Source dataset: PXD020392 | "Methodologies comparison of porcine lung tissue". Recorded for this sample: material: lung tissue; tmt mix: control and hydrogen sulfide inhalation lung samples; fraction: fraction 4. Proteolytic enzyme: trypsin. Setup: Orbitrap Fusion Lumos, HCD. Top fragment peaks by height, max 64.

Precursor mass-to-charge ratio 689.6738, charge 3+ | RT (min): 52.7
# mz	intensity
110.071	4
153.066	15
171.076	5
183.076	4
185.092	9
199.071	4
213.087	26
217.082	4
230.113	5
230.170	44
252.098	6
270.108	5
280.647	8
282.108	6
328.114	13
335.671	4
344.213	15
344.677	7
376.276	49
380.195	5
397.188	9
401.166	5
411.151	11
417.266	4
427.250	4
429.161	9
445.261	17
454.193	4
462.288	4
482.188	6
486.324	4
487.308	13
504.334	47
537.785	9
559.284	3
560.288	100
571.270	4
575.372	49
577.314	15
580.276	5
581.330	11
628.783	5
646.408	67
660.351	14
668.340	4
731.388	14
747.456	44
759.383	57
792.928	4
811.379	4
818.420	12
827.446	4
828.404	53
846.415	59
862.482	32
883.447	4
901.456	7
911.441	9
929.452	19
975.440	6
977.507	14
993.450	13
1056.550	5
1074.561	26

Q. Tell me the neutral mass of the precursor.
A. By the relation M = (m/z − 1.00728) × 3, M is 2066.000 Da.

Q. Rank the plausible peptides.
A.
#1 (tmt)-NTDQASM(ox)PDN(deam)TAAQK(tmt), probability 99%

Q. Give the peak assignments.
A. 560.288 (b3+), 646.408 (y4+), 846.415 (b6+), 759.383 (b5+), 828.404 (b6-H2O+), 376.276 (y1+), 575.372 (y3+), 504.334 (y2+), 230.170 (intact tag), 747.456 (y5+), 862.482 (y6+), 1074.561 (y8+), 213.087 (int PD), 929.452 (b7-CH4SO+), 445.261 (b2+), 344.213 (b1+), 731.388 (a5+), 977.507 (y7+), 487.308 (y2-NH3+), 993.450 (b7+), 328.114 (int PDN(deam)), 818.420 (a6+), 185.092 (int PD-CO), 429.161 (int PDN(deam)T), 537.785 (y8++), 975.440 (b7-H2O+), 1056.550 (y8-H2O+), 199.071 (int TD-H2O), 486.324 (y2-H2O+), 668.340 (precursor-CH4SO+++), 427.250 (b2-H2O+), 417.266 (a2+), 217.082 (int TD)

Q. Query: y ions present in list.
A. y1, y2, y3, y4, y5, y6, y7 and y8.

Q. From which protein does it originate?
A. Myosin-9 (MYH9, A0A8D1E3F8), residues 450 to 464 (other genes whose proteins hold it: 44).

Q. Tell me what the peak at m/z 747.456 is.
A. The ion at m/z 747.456 is y5+, corresponding to the last 5 residues (TAAQK), charge 1+.